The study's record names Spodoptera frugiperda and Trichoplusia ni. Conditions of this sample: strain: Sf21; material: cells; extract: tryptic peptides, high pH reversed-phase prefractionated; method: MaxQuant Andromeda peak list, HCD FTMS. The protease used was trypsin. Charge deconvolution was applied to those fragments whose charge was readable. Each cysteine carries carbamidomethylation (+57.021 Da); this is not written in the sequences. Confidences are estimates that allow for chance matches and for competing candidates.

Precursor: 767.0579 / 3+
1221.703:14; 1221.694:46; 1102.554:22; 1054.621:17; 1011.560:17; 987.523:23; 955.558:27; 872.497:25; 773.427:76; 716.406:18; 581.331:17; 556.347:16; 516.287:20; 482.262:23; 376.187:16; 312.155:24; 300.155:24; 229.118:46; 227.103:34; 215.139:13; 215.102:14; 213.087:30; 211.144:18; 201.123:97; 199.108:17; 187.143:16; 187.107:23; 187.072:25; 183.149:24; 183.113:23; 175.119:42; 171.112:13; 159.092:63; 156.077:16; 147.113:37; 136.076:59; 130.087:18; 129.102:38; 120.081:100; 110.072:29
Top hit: EGIVTVPDVTWDDVGSLNQVR, probability 90%
Mods: none
Elemental formula: C100H159N27O35
Monoisotopic mass: 2298.1492 Da
Backbone bonds with an ion: 9 of 20
Protein match: Nuclear valosin-containing protein-like (LOC118267430, A0A2H1WAY0)
Residues: 562-582
Protein's organism: Spodoptera frugiperda
Order not shown by the fragments: E1-G2, V4-W11, S16-L17, N18-V20
Fragment ions: [(175.12, "y1"), (516.29, "y4"), (716.41, "y6"), (773.43, "y7"), (872.50, "y8"), (987.52, "y9"), (1102.55, "y10"), (187.07, "b2"), (300.16, "b3"), (482.26, "b5-H2O"), (581.33, "b6-H2O"), (312.16, "internal VPD"), (159.09, "imm. W")]